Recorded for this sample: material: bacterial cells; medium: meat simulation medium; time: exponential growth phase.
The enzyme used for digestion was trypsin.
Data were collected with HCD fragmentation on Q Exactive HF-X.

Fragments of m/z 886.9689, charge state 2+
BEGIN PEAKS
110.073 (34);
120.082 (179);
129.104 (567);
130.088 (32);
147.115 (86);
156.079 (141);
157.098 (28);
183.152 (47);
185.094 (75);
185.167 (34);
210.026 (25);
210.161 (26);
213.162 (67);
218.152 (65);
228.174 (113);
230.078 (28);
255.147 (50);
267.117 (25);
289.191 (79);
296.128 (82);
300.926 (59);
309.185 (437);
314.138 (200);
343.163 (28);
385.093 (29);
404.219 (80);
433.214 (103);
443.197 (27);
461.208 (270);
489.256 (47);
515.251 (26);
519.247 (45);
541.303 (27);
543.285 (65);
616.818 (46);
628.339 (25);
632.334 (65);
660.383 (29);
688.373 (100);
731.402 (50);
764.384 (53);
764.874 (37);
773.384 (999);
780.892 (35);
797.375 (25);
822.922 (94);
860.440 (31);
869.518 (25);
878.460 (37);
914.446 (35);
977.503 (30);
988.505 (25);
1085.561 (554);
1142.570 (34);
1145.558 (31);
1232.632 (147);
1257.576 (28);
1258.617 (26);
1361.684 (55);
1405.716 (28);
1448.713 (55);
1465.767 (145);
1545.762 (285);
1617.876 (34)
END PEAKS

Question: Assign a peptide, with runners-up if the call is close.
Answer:
1. KVPSEFPQEVLDDAAK: near certain, 99%

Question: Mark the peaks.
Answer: y1 +K at 147.115; y2 +A at 218.152; y3 +A at 289.191; y4 +D at 404.219; y5 +D at 519.247; y6 +L at 632.334; y7 +V at 731.402; y8 +E at 860.440; y9 +Q at 988.505; y10 +P at 1085.561; y10++ at 543.285; y11 +F at 1232.632; y11++ at 616.818; y12 +E at 1361.684; y13 +S at 1448.713; y14 +P at 1545.762; y14++ at 773.384; y15++ +V at 822.922; b2 +KV at 228.174; b5 +PSE at 541.303; b6 +F at 688.373; y1-H2O at 129.104; y1-NH3 at 130.088; y14-H2O++ at 764.384; y14-NH3++ at 764.874; b2-H2O at 210.161; a6 at 660.383; p-NH3++ at 878.460; internal-PS-CO at 157.098; internal-PS at 185.094; internal-VL-CO at 185.167; internal-VL at 213.162; internal-PSE-H2O at 296.128; internal-PSE at 314.138; internal-PSEF at 461.208; imm(F) at 120.082

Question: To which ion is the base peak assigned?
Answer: Identity of m/z 773.384: y14++ - the last 14 residues (PSEFPQEVLDDAAK), charge 2+.

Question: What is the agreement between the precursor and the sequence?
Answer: The expected m/z is 886.9569, making the error +13.5 ppm.

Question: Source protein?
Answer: Ribonuclease R (rnr, A0AB35FX91, Leuconostoc gelidum), residues 226 to 241.